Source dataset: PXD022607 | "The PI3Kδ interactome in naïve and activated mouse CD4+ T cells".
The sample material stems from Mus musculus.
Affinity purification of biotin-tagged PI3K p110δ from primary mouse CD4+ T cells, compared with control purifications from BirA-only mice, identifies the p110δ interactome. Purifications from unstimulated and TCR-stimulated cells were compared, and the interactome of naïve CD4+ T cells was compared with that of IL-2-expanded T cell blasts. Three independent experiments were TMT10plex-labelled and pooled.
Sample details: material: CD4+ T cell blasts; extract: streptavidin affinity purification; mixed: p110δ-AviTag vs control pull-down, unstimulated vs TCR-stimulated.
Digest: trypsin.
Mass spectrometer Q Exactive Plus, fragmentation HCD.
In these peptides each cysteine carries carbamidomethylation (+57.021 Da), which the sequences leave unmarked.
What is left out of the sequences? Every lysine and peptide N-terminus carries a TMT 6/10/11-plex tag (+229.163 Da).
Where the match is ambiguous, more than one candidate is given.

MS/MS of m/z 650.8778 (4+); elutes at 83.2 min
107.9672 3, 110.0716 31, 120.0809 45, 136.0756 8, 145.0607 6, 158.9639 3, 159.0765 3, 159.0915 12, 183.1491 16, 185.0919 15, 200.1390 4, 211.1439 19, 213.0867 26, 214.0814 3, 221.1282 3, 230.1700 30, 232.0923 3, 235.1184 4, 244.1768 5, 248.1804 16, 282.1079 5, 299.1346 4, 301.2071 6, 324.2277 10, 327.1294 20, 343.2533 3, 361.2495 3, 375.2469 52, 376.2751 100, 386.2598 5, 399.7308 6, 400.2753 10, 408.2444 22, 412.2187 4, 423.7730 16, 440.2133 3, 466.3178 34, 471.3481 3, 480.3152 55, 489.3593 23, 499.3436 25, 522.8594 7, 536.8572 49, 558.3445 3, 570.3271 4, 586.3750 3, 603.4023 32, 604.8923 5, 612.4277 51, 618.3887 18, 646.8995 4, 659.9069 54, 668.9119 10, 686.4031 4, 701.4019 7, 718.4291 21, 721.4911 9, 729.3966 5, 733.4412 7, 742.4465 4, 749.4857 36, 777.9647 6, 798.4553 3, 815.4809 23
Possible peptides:
1. AVVLHPLLYTFASGSPDNIK [almost certain]
PTMs: only the fixed ones; Molecular formula: C116[13C]8H196N26[15N]2O32; Error: +1.6 ppm; Taxon: Mus musculus; Precursor neutral mass: 2599.482 Da; Order taken from the database: S13-S15
Fragment ions: Imm-H 110.07; Imm-F 120.08; Imm-Y 136.08; internal SG 145.06; internal AS 159.08; internal PL-28 183.15; internal SP 185.09; internal PL 211.14; internal PD 213.09; internal SGS-18 214.08; tag ion 230.17; internal SGS 232.09; internal HP 235.12; b(1) 301.21; internal PLL 324.23; internal PDN 327.13; b(5)^2 375.25; y(1) 376.28; y(5)-17^2 399.73; b(2) 400.28; y(5)^2 408.24; b(6)^2 423.77; internal PDNI 440.21; a(3) 471.35; b(7)^2 480.32; y(2) 489.36; b(3) 499.34; b(8)^2 536.86; y(3)-17 586.38; y(3) 603.40; b(4) 612.43; b(9)^2 618.39; b(10)-18^2 659.91; b(10)^2 668.91; y(4)-17 701.40; y(4) 718.43; a(5) 721.49; b(11)-18^2 733.44; b(11)^2 742.45; b(5) 749.49; b(12)^2 777.96; y(5)-17 798.46; y(5) 815.48